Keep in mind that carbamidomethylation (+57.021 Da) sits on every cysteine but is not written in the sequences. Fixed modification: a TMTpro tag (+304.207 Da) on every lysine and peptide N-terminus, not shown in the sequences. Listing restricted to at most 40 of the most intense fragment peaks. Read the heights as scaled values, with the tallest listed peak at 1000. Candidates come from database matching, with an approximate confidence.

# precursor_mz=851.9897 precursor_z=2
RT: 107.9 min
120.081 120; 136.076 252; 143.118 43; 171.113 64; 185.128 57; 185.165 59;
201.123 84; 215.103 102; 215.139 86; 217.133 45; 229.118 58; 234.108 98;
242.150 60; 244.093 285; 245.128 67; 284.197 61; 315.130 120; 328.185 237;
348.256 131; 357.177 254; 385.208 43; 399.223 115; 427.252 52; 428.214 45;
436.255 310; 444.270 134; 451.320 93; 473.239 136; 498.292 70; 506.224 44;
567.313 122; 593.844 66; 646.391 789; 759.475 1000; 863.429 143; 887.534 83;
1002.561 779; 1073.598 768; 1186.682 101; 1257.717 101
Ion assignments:
m/z 234.108: y2
m/z 436.255: b1
m/z 646.391: b3
m/z 759.475: b4
m/z 887.534: b5
m/z 1002.561: b6
m/z 1073.598: b7
m/z 1186.682: b8
m/z 1257.717: b9
m/z 143.118: int. AV-CO
m/z 171.113: int. AV
m/z 185.128: int. AL
m/z 215.139: int. LT
m/z 242.150: int. IQ
m/z 244.093: int. QD
m/z 284.197: int. LAV
m/z 315.130: int. QDA
m/z 357.177: int. IQD
m/z 428.214: int. IQDA
m/z 567.313: int. PIIQD
Assignment: MPIIQDALAVLTN
Conf.: firm, 99%
Chemical formula: C70[13C]7H132N16[15N]2O22S | Calculated monoisotopic mass: 1701.9660 Da | Precursor error: -0.7 ppm | Matched intensity: 72% | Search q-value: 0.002 | Order not fixed by the main ion series: P2-I3, V10-L11, T12-N13

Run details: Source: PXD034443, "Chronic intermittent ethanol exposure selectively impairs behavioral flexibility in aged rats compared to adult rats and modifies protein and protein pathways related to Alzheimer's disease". The sample was sourced from Rattus norvegicus. Recorded for this sample: material: hippocampus; time: young adult (8 weeks old at start); tmt mix: ethanol gavage and water gavage rats; fraction: 18. Digestion: trypsin. These spectra were measured on Q Exactive HF.